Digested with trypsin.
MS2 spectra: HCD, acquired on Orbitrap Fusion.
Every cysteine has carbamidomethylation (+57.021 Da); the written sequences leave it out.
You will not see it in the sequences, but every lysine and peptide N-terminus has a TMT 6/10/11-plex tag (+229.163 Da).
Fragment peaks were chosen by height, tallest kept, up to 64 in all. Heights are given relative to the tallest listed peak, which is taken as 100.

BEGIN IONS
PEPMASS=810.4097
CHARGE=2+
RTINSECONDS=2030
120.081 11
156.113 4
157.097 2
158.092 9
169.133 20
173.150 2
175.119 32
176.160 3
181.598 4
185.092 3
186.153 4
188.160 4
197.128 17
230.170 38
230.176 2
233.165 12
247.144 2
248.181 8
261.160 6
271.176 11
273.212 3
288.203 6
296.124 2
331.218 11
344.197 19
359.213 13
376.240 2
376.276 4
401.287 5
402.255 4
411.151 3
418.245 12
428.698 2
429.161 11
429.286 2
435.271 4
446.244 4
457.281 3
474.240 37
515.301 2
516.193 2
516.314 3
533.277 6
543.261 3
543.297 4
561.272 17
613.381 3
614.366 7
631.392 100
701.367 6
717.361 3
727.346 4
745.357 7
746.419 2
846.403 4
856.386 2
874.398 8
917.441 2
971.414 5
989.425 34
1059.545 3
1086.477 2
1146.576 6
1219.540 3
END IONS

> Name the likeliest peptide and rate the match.
EDSPSEDPVFLR, 0.99

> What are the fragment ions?
y5 = 631.392; tag ion = 230.170; b2 = 474.240; b7 = 989.425; y1 = 175.119; internal-PV-CO = 169.133; internal-PVF = 344.197; b3 = 561.272; internal-PV = 197.128; b1 = 359.213; y3-NH3 = 418.245; internal-FL-CO = 233.165; y2-NH3 = 271.176; a1 = 331.218; internal-PSED = 429.161; imm. F = 120.081; y1-NH3 = 158.092; b6 = 874.398; y5-NH3 = 614.366; b5 = 745.357; y10 = 1146.576; a3 = 533.277; internal-FL = 261.160; y2 = 288.203; b7-H2O = 971.414; a6 = 846.403; a2 = 446.244; y3 = 435.271; b5-H2O = 727.346; a5 = 717.361; b3-H2O = 543.261; internal-SP = 185.092; y9 = 1059.545; internal-PVFL = 457.281; internal-SP-CO = 157.097; b8 = 1086.477; b6-H2O = 856.386; internal-VF = 247.144; y6 = 746.419

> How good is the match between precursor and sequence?
theoretical_mz=810.4094; error=+0.4 ppm.

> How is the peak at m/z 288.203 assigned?
m/z: 288.203 | Ion: y2 | Description: the last 2 residues (LR), charge 1+

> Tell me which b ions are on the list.
b1, b2, b3, b5, b6, b7 and b8.